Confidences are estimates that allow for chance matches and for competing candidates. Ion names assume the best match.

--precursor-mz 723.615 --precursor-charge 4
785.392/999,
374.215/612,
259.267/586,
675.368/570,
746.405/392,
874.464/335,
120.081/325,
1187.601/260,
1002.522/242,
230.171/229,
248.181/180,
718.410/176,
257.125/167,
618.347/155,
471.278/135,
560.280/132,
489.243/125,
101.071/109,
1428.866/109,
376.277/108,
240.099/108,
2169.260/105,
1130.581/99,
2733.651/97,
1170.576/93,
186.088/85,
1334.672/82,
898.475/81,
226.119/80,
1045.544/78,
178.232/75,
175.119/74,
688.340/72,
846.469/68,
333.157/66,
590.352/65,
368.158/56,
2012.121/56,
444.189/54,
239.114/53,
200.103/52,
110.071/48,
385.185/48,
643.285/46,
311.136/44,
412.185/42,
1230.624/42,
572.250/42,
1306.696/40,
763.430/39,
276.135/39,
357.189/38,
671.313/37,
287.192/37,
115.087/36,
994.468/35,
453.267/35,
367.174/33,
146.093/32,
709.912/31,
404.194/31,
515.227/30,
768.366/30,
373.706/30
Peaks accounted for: 101.071 Q immonium; 120.081 F immonium; 175.119 y1; 186.088 internal-QG; 200.103 internal-AQ; 226.119 internal-PQ; 230.171 cleaved tag; 257.125 internal-QQ; 276.135 internal-FQ; 287.192 b1; 333.157 internal-QGF; 357.189 y4-NH3; 374.215 y4; 385.185 internal-QQQ; 404.194 internal-FQQ; 412.185 internal-PQAN[+0.9840]; 453.267 b3-H2O; 471.278 b3; 489.243 y5; 560.280 y6; 590.352 a4; 618.347 b4; 671.313 y7-NH3; 675.368 b5; 688.340 y7; 718.410 a6; 746.405 b6; 768.366 y8-NH3; 785.392 y8; 846.469 a7; 874.464 b7; 898.475 y9; 1002.522 b8; 1045.544 y10; 1130.581 b9; 1170.576 b10-NH3; 1187.601 b10; 1230.624 y12; 1334.672 b11
Putative IDs:
* [+229.1629]-GPSFGAQQQGFQQAGQFLPQAN[+0.9840]AGAR 99%
Modifications: a TMT 6/10/11-plex tag on the N-terminus and deamidation on N22 | Molecular formula: C124[13C]4H192N37[15N]O39 | Theoretical neutral mass: 2890.4313 Da | Backbone bonds with an ion: 19 of 25 | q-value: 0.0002 | Species: Bacillus subtilis | Precursor neutral mass: 2890.431 Da | Order not shown by the fragments: P2-S3, Q12-A14, G15-Q16, A23-A25

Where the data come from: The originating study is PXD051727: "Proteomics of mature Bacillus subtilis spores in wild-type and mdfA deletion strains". Taxonomy: Bacillus subtilis PY79. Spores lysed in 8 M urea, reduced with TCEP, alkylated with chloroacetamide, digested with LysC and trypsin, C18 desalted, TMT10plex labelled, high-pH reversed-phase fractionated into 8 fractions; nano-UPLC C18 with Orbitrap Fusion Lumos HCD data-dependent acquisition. The sample: strain: PY79; material: mature spores; extract: high pH reversed-phase peptide fraction; fraction: 6. enzyme=trypsin.